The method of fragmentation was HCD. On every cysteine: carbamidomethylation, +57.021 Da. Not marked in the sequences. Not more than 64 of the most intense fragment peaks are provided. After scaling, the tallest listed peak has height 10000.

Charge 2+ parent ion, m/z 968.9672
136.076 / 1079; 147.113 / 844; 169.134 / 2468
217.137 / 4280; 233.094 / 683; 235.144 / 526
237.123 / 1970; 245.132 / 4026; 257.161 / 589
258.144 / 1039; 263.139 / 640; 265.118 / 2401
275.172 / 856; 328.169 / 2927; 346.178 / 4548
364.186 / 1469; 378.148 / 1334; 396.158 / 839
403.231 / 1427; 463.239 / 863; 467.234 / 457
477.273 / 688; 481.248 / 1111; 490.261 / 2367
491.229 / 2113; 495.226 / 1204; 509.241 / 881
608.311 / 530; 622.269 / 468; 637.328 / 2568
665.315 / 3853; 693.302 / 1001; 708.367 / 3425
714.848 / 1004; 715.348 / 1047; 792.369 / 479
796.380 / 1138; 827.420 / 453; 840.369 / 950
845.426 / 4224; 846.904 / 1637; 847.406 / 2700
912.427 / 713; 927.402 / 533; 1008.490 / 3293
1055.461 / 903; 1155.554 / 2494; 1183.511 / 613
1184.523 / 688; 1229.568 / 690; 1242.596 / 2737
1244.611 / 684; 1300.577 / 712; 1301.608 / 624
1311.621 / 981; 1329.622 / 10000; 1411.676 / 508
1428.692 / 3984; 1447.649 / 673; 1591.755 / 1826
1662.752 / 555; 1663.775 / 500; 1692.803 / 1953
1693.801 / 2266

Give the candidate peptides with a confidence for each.
* IMTYVSSFYHAFSGAQK [99%]

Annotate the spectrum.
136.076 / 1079 imm(Y); 147.113 / 844 y1; 169.134 / 2468 unknown
217.137 / 4280 a2; 233.094 / 683 internal MT; 235.144 / 526 internal YV-CO
237.123 / 1970 internal TY-CO; 245.132 / 4026 b2; 257.161 / 589 y2-H2O
258.144 / 1039 y2-NH3; 263.139 / 640 internal YV; 265.118 / 2401 internal TY
275.172 / 856 y2; 328.169 / 2927 b3-H2O; 346.178 / 4548 b3
364.186 / 1469 internal TYV; 378.148 / 1334 internal MTY-H2O; 396.158 / 839 internal MTY
403.231 / 1427 y4; 463.239 / 863 unknown; 467.234 / 457 unknown
477.273 / 688 unknown; 481.248 / 1111 a4; 490.261 / 2367 y5
491.229 / 2113 b4-H2O; 495.226 / 1204 internal MTYV; 509.241 / 881 b4
608.311 / 530 b5; 622.269 / 468 unknown; 637.328 / 2568 y6
665.315 / 3853 y12²⁺; 693.302 / 1001 unknown; 708.367 / 3425 y7
714.848 / 1004 y13²⁺; 715.348 / 1047 y13²⁺ 13C; 792.369 / 479 unknown
796.380 / 1138 unknown; 827.420 / 453 y8-H2O; 840.369 / 950 unknown
845.426 / 4224 y8; 846.904 / 1637 y15²⁺; 847.406 / 2700 y15²⁺ 13C
912.427 / 713 y16²⁺; 927.402 / 533 unknown; 1008.490 / 3293 y9
1055.461 / 903 unknown; 1155.554 / 2494 y10; 1183.511 / 613 unknown
1184.523 / 688 unknown; 1229.568 / 690 b10; 1242.596 / 2737 y11
1244.611 / 684 unknown; 1300.577 / 712 unknown; 1301.608 / 624 unknown
1311.621 / 981 y12-H2O; 1329.622 / 10000 y12; 1411.676 / 508 y13-NH3
1428.692 / 3984 y13; 1447.649 / 673 unknown; 1591.755 / 1826 unknown
1662.752 / 555 b15; 1663.775 / 500 unknown; 1692.803 / 1953 y15
1693.801 / 2266 y15 13C

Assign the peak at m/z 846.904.
m/z 846.904 is y15²⁺: the last 15 residues (TYVSSFYHAFSGAQK), charge 2+.